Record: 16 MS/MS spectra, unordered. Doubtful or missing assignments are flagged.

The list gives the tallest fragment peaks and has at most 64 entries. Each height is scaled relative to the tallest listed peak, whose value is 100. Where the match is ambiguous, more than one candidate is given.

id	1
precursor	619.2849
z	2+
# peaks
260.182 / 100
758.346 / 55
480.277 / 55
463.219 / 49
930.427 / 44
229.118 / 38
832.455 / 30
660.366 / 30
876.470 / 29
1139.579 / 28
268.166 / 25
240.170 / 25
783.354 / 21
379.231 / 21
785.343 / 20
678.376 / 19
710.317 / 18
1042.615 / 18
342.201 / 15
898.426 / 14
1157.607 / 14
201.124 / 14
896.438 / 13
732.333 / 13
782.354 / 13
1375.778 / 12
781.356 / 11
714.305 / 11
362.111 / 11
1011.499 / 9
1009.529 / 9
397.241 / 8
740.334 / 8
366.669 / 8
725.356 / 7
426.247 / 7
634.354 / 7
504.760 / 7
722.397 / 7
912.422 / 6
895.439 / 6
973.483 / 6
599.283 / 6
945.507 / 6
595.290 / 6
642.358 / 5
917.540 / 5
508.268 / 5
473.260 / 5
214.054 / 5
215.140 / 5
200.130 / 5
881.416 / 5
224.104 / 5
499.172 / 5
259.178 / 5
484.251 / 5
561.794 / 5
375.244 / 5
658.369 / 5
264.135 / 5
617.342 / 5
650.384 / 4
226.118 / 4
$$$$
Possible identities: unidentified

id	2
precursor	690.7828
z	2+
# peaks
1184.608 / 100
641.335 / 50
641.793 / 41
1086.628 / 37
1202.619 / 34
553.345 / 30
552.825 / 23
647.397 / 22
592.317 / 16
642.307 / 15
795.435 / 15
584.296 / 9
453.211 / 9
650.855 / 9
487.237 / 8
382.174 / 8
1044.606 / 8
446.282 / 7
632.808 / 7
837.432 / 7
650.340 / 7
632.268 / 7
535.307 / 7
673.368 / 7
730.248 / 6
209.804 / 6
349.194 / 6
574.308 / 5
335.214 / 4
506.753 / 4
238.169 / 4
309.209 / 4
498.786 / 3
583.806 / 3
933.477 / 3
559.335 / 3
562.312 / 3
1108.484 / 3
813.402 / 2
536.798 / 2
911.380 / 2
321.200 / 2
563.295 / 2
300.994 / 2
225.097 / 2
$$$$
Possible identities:
* ENDSEDQDVAMK | 45%
Fragment assignments: y3 = 349.19, y5 = 563.30

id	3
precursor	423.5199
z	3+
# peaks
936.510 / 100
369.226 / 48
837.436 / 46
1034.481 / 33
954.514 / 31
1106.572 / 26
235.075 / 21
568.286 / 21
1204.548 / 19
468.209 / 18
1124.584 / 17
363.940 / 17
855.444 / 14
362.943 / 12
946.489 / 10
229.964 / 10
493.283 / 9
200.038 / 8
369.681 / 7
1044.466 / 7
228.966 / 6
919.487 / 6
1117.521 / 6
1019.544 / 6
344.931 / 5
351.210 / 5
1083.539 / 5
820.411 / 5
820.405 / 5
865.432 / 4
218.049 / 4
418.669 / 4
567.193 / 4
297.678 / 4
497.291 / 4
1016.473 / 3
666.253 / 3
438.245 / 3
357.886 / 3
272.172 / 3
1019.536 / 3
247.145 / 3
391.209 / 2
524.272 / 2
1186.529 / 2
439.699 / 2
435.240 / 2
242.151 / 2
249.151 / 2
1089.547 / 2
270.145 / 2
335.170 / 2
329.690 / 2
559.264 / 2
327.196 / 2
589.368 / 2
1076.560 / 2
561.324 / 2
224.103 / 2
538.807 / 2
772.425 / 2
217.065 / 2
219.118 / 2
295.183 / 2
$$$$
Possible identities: no confident match

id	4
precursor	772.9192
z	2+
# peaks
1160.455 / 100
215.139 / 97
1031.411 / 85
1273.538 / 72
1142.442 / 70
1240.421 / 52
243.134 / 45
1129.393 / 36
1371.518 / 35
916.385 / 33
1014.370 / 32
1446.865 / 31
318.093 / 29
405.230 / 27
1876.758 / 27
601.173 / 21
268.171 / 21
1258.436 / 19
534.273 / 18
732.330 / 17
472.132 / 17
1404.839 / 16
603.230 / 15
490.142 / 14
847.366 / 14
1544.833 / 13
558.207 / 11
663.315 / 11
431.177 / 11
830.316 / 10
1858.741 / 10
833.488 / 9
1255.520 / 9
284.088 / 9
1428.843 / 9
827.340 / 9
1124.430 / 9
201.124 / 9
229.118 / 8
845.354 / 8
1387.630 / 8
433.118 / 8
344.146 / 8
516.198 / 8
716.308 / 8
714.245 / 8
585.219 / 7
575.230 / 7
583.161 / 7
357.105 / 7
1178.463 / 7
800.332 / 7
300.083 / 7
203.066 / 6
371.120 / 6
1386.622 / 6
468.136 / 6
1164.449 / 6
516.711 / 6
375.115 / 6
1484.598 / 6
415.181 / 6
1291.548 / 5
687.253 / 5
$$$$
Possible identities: not identified

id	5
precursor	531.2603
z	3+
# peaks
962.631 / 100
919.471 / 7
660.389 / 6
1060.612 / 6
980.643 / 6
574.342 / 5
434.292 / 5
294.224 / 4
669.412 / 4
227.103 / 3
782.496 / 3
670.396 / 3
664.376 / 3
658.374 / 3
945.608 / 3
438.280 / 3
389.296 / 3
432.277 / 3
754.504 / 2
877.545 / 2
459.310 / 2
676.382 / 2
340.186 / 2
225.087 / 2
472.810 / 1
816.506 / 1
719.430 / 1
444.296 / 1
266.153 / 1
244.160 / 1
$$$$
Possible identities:
* LFLYYHTLANT[Phospho]R | 15%
* LFLYY[Phospho]HTLANTR | 10%
* LFLYYHT[Phospho]LANTR | 10%
* LFLY[Phospho]YHTLANTR | 5%
Localization is not certain.
Fragment assignments, assuming the first: none made

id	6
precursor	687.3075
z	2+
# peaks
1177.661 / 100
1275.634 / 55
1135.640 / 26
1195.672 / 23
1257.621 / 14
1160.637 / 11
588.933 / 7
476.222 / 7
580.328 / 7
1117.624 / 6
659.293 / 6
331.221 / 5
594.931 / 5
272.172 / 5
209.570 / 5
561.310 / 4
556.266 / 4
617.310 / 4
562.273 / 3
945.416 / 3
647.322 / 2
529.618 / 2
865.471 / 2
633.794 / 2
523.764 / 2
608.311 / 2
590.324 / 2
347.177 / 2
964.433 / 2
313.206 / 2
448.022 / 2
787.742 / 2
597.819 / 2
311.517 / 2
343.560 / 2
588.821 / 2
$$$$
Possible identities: no confident match

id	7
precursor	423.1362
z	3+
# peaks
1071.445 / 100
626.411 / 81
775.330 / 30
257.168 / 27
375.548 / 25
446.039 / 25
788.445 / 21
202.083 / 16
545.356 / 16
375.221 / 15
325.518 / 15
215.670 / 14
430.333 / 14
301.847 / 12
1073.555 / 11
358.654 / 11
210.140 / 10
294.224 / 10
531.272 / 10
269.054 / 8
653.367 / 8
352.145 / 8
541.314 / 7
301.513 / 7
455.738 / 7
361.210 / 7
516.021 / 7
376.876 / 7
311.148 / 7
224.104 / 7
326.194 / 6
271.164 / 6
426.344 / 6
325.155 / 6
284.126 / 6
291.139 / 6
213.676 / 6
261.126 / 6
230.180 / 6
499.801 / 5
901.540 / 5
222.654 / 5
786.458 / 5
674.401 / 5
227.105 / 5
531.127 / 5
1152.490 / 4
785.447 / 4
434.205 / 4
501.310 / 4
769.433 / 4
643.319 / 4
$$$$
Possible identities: not identified

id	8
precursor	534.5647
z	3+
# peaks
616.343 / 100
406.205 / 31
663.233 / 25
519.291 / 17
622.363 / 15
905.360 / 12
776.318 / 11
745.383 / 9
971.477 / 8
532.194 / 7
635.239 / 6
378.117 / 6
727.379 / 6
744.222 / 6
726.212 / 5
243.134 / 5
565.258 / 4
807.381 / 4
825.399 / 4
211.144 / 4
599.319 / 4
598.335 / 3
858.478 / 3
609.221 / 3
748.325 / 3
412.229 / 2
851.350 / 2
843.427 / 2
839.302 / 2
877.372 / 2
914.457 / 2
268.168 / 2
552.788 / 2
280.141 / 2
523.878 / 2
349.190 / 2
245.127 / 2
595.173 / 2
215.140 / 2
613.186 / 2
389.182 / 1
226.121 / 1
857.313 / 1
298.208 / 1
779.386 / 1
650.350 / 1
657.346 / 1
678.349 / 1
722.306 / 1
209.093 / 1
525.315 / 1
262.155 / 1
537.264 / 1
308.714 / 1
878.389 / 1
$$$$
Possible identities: no peptide assigned

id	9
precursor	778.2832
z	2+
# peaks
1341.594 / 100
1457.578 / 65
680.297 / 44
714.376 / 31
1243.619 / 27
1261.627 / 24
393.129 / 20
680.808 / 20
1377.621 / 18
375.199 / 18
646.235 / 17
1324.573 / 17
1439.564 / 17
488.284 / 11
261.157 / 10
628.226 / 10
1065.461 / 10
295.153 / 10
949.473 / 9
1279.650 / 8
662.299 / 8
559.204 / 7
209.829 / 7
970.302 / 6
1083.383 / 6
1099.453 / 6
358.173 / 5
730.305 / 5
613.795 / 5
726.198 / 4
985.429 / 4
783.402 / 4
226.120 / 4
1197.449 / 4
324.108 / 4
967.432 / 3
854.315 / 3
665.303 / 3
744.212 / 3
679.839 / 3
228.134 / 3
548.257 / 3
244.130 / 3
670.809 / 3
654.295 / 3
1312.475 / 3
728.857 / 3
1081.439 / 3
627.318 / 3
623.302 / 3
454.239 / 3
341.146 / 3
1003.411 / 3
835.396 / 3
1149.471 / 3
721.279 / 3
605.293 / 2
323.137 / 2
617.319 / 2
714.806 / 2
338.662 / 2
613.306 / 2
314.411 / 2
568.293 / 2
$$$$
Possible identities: no peptide assigned

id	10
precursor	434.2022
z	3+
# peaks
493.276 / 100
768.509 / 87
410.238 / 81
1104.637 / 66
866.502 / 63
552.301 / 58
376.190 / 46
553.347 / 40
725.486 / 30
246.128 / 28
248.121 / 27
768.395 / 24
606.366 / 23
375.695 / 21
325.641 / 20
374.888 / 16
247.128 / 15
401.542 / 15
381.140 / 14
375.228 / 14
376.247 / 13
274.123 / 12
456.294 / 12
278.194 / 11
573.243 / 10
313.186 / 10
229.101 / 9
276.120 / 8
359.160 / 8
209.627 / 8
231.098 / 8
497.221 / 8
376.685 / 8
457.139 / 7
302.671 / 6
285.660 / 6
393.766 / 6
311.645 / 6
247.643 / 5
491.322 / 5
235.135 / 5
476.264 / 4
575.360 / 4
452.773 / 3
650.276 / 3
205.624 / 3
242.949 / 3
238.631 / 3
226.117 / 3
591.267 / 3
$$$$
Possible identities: no peptide assigned

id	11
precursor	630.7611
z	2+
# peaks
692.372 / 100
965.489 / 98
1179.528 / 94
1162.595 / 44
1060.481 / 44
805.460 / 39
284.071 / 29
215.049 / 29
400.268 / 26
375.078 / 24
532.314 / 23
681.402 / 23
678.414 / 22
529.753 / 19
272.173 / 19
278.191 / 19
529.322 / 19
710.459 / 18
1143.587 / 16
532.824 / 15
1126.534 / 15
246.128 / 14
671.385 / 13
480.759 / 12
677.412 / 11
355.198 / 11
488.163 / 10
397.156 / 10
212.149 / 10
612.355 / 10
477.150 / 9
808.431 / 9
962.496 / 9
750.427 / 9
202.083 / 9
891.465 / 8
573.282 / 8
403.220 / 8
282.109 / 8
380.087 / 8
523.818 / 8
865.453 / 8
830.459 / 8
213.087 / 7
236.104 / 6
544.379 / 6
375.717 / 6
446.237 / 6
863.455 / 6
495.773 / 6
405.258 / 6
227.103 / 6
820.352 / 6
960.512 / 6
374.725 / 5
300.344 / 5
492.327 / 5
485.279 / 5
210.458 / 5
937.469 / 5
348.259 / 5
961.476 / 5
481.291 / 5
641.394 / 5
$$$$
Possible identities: unassigned

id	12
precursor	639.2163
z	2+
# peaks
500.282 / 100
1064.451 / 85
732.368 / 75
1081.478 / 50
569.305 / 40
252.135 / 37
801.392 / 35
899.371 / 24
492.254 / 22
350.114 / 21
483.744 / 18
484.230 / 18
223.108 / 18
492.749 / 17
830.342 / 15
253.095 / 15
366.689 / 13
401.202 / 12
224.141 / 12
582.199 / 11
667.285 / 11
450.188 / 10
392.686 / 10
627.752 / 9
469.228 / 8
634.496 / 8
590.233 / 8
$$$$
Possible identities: no peptide assigned

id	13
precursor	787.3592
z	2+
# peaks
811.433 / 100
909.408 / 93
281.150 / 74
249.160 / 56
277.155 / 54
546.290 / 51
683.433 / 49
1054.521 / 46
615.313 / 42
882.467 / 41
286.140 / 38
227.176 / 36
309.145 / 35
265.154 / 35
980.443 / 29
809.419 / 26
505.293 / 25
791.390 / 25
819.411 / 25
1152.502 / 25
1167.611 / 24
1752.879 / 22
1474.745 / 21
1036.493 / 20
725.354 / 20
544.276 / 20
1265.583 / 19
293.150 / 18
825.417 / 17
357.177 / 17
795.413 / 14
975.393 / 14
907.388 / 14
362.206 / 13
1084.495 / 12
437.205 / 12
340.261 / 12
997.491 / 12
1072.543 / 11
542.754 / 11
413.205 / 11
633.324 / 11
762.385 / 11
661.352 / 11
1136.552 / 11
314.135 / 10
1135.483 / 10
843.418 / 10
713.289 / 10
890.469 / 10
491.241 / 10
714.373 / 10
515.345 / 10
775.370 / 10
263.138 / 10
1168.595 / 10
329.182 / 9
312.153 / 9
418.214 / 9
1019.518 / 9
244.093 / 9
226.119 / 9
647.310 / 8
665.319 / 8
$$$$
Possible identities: unassigned

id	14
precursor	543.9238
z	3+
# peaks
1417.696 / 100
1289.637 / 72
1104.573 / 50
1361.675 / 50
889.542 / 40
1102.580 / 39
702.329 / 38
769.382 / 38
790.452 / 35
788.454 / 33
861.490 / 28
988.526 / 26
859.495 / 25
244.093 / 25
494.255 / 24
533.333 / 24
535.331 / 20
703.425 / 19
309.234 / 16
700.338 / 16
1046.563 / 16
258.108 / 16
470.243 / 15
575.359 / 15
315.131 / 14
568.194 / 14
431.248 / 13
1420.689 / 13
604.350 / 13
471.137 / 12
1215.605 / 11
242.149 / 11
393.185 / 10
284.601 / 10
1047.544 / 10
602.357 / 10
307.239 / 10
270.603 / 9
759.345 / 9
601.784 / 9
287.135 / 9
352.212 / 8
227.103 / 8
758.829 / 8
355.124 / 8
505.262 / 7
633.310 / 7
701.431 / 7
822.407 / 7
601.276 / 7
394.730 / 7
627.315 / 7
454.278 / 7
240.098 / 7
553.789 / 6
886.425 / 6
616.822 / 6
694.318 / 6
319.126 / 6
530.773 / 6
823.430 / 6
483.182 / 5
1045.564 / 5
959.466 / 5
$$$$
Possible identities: unknown

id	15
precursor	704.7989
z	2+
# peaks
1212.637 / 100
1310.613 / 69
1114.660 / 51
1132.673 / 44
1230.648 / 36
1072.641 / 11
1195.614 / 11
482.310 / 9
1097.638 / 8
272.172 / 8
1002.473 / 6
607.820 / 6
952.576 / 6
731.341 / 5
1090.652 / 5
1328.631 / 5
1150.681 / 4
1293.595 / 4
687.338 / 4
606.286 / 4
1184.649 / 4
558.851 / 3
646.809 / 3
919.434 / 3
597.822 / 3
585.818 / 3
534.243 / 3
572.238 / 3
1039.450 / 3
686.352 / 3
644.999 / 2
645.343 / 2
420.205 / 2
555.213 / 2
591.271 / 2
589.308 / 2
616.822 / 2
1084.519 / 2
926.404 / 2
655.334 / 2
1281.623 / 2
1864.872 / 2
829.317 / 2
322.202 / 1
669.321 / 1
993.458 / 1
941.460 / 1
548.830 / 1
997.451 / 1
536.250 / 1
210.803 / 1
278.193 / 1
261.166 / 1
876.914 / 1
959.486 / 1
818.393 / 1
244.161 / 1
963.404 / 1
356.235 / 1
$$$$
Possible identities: no confident match

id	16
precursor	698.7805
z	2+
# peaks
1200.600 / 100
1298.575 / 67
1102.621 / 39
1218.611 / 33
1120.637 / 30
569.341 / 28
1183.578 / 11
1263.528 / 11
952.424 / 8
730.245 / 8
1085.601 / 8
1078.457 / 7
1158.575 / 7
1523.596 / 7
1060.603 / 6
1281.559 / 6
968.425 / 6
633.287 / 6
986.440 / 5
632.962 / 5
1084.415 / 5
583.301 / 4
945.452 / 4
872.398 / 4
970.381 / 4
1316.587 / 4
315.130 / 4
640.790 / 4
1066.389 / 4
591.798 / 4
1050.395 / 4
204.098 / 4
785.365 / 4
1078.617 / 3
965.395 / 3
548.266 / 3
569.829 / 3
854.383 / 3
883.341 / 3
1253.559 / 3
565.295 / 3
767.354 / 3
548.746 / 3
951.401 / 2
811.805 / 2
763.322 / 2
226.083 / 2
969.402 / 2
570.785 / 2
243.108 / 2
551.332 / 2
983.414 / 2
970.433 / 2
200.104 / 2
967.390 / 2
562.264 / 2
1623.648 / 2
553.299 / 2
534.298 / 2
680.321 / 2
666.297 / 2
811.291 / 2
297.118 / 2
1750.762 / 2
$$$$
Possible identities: unassigned

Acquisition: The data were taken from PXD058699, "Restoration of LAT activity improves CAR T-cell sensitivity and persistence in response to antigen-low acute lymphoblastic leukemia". The sample material stems from Homo sapiens. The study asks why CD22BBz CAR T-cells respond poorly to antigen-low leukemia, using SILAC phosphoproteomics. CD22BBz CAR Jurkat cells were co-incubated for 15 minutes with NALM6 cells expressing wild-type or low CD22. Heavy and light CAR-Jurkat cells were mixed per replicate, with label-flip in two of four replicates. The protein sample was treated with trypsin for digestion. The instrument was Q Exactive HF-X. Peaks come from MaxQuant's processed lists, in which most multiply charged fragments are given as 1+.